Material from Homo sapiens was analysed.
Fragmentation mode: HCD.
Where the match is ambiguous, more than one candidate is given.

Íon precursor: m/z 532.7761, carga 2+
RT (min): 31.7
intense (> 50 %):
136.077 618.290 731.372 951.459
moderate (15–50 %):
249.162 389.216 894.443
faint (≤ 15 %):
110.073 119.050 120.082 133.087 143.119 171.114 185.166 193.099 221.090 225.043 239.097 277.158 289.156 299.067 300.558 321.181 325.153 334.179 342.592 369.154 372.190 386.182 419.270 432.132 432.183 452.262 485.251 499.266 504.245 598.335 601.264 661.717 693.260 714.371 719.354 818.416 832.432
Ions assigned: 136.077 -> imm Y; 143.119 -> a2; 171.114 -> b2; 249.162 -> int. YL-CO; 277.158 -> int. YL; 334.179 -> b3; 372.190 -> y3-NH3; 386.182 -> int. NDR; 389.216 -> y3; 485.251 -> int. NDRV; 499.266 -> int. LNDR; 504.245 -> y4; 601.264 -> y5-NH3; 618.290 -> y5; 731.372 -> y6; 832.432 -> b7; 894.443 -> y7; 951.459 -> y8
Assignment: IGYLNDRVD, 0.99
Modifications: none | Formula: C46H73N13O16 | Calculated monoisotopic mass: 1063.5298 Da | Precursor error: +7.3 ppm | Cleavages seen: 7 of 8 | Taxon: Homo sapiens | Observed mass: 1063.538 Da